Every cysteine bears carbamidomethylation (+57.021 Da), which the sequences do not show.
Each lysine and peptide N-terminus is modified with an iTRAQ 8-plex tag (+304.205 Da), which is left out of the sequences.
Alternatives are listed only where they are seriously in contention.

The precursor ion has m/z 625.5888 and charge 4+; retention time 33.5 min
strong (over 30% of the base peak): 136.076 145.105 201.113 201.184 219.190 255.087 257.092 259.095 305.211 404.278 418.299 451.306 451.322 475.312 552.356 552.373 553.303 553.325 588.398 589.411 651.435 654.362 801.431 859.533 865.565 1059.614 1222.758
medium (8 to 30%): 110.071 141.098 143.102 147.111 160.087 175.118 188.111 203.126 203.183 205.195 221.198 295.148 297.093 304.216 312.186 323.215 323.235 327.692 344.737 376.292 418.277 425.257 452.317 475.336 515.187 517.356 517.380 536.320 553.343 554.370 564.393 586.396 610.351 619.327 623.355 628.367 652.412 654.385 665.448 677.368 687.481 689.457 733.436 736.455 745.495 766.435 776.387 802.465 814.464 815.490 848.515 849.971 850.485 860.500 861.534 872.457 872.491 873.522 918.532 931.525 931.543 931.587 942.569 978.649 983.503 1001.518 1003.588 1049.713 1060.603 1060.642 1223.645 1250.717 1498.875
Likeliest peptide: LVSEGKFEEAFTGALHR, very high, 99%
Modified residues: only the fixed ones
Explained intensity: 21%
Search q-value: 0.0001
Precursor neutral mass: 2498.326 Da
Order not shown by the fragments: S3-E4, G5-K6, F7-E8, G13-A14, L15-H16
Labelled peaks:
- b1, 418.299
- y6, 654.362
- cleaved tag, 305.211
- y7, 801.431
- y5, 553.325
- b6, 1222.758
- b2, 517.356
- imm H, 110.071
- y1, 175.118
- y8, 872.457
- y2-NH3, 295.148
- y9, 1001.518
- b8, 1498.875
- y3, 425.257
- y9-H2O, 983.503
- b9^2, 814.464
- b10^2, 849.971
- b3-H2O, 586.396
- y6^2, 327.692
- b4, 733.436

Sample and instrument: Source species: Arachis hypogaea. Experimental condition: run type: fraction series; material: shell; extract: high-pH reversed-phase peptide fraction; itraq channels: mixed treatment conditions. Cleavage enzyme: trypsin. Spectrometer: TripleTOF 5600.